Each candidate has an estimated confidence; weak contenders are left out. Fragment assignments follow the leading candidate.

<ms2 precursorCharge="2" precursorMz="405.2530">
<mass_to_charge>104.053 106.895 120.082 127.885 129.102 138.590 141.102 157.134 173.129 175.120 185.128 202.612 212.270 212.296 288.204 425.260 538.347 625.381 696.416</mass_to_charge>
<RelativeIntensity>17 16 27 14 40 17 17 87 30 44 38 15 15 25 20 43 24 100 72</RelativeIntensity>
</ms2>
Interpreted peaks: y1+ 175.12; y2+ 288.20; y3+ 425.26; y4+ 538.35; y5+ 625.38; y6+ 696.42; b2+ 185.13; a2+ 157.13
Sequences that fit: {"IASIHLR": "99%"}
Modified residues: none
Monoisotopic mass: 808.4919 Da
Precursor error: -0.6 ppm
Matched intensity: 65%
From protein: Heme-based aerotactic transducer HemAT (hemAT, O07621)
Location: 119-125
Taxon: Bacillus subtilis
Order taken from the database: none

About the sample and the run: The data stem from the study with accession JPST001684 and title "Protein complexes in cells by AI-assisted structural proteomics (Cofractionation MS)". The biological source of the sample is Bacillus subtilis subsp. subtilis str. 168. Protein cleavage by trypsin. The instrument was Q Exactive.